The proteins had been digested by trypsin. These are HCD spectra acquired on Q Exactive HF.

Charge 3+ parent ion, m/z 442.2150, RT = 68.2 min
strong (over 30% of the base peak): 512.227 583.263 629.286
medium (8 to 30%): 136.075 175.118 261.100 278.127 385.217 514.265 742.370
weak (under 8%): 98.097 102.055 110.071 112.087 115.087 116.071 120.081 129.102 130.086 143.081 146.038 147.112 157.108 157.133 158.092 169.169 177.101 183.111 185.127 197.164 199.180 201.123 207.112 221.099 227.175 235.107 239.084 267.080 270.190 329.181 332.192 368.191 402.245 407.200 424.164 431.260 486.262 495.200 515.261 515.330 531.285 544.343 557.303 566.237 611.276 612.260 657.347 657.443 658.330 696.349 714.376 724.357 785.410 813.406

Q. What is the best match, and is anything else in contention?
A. RLDEDLAAYCR, firm, 99%

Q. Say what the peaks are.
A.
102.06 → imm. E
112.09 → imm. R-17
115.09 → AA-28 internal
136.08 → imm. Y
143.08 → AA internal
157.11 → y1-18
157.13 → LA-28 internal
158.09 → y1-17
175.12 → y1
185.13 → LA internal
207.11 → AY-28 internal
221.10 → y3^2+
235.11 → AY internal
239.08 → YC-28 internal
261.10 → y2-17
267.08 → YC internal
270.19 → b2
278.13 → y2
368.19 → b3-17
385.22 → b3
424.16 → y3-17
486.26 → a4
495.20 → y4-17
512.23 → y4
514.27 → b4
566.24 → y5-17
583.26 → y5
611.28 → b5-18
612.26 → b5-17
629.29 → b5
696.35 → y6
714.38 → a6
724.36 → b6-18
742.37 → b6
785.41 → a7
813.41 → b7

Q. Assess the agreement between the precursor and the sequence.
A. -0.7 ppm, based on a calculated m/z of 442.2153.